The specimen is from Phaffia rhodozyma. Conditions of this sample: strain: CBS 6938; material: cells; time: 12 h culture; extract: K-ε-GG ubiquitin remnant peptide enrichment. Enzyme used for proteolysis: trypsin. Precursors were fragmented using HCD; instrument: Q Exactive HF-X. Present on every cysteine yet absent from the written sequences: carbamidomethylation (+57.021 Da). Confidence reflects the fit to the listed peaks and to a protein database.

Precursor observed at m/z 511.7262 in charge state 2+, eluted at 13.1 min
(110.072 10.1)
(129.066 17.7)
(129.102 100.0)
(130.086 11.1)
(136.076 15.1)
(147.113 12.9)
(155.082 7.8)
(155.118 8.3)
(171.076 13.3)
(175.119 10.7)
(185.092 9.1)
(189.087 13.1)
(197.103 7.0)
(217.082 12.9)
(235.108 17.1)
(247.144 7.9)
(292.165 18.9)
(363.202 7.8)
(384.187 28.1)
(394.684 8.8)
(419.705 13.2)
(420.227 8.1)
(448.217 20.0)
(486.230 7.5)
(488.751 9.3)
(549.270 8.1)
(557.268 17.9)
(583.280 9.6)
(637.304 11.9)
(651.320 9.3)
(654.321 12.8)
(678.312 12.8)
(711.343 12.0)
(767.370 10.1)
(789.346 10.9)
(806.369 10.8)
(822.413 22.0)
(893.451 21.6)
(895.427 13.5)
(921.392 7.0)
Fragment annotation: {"y1 +K": 147.113, "y3 +CL": 420.227, "y4 +E": 549.270, "y5 +E": 678.312, "y6 +Q": 806.369, "y7 +D": 921.392, "b2 +TD": 217.082, "y1-H2O": 129.102, "y1-NH3": 130.086, "y6-NH3": 789.346, "y6-H2O++": 394.684, "a2": 189.087}
Candidate sequences:
1. TDQEECLK	99%
Calculated monoisotopic mass: 1021.4386 Da
Backbone bonds with an ion: 6 of 7
Source protein: Ribosome maturation protein SDO1 (A0A0F7SK10)
Position in protein: 79-86
Stretches of unproven order: C6-L7